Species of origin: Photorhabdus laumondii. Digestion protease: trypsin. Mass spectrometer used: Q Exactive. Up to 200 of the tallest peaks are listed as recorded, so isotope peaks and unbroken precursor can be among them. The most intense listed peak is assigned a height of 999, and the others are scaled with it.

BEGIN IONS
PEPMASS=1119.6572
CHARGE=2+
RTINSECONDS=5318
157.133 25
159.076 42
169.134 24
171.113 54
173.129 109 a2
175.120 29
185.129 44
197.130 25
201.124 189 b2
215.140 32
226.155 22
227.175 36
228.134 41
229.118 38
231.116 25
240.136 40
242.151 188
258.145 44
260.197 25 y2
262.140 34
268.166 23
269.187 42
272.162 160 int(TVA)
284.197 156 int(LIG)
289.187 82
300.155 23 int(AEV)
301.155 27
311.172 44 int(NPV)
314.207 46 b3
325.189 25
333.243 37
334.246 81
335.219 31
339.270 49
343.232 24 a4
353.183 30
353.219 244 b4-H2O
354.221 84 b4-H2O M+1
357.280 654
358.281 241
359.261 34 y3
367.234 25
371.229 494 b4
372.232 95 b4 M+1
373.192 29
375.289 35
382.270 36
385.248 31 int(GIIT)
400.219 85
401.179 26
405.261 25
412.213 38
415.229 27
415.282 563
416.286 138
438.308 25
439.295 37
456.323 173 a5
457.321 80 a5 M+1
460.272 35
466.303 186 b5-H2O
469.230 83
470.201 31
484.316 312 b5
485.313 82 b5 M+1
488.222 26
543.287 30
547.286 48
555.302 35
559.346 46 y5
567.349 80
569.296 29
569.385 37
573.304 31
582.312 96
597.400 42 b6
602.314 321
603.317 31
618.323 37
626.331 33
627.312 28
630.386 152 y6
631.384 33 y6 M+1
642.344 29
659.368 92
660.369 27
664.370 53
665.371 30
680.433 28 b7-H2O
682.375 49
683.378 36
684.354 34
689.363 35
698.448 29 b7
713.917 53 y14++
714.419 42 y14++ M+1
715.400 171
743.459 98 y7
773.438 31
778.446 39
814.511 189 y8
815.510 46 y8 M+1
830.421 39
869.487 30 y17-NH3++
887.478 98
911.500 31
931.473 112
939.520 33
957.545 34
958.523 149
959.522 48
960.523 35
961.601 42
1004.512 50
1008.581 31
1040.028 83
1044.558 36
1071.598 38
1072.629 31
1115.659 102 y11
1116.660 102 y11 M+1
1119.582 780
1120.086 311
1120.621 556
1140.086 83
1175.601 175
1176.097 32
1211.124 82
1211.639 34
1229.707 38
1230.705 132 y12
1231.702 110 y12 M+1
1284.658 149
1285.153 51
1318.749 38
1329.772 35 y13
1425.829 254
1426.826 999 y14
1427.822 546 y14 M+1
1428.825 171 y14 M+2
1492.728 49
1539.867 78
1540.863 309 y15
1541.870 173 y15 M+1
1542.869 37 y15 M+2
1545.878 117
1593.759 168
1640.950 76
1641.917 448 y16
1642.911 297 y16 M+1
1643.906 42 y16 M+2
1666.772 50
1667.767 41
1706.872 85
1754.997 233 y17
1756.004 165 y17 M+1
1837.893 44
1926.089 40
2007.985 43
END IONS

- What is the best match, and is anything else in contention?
  SLIGIITNPVN(deam)TTVAIAAEVLK (0.98)

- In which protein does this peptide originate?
  Malate dehydrogenase (mdh, Q7MYW9), residues 112 to 133.

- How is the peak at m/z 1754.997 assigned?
  The ion y17 accounts for m/z 1754.997: the last 17 residues (ITNPVNTTVAIAAEVLK), charge 1+.